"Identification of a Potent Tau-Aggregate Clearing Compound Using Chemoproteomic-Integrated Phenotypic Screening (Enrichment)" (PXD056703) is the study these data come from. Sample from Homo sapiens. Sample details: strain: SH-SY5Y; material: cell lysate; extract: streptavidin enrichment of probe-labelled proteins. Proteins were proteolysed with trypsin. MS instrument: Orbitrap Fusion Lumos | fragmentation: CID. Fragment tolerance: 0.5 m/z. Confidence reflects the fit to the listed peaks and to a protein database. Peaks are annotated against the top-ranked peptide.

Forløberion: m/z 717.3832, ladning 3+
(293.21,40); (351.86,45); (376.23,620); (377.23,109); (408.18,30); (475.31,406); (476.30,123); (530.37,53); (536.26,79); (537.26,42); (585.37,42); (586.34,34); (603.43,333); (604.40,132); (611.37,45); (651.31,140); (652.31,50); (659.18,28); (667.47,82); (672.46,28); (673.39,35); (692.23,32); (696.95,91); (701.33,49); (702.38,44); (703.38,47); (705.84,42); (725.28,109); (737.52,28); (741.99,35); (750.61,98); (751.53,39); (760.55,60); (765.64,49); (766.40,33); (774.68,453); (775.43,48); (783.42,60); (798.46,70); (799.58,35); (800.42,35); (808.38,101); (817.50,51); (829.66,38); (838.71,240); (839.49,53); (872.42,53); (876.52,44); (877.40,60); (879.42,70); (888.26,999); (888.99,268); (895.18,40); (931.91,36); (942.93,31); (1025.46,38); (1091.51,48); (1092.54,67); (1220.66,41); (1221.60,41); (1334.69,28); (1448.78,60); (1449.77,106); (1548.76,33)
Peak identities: {"y1": 376.23, "y2": 475.31, "y3": 603.43, "y4^2": 351.86, "y5": 817.50, "y7^2": 530.37, "y11^2": 750.61, "y12^2": 808.38, "b3": 408.18, "b4": 536.26, "b5": 651.31, "b7": 876.52, "b9": 1091.51, "b10": 1220.66, "b11^2": 667.47, "b12": 1448.78, "b12^2": 725.28, "b13^2": 774.68, "b14^2": 838.71, "b15^2": 888.26, "y5-17": 800.42, "y1 13C": 377.23, "y2 13C": 476.30, "y3 13C": 604.40, "b5 13C": 652.31}
Best hit: FFLQDPQSQELDVQVK[+229.1629] (confident)
Precursor mass error: +0.9 ppm
Observed mass: 2149.128 Da
Order taken from the database: F1-L3, P6-Q7, S8-Q9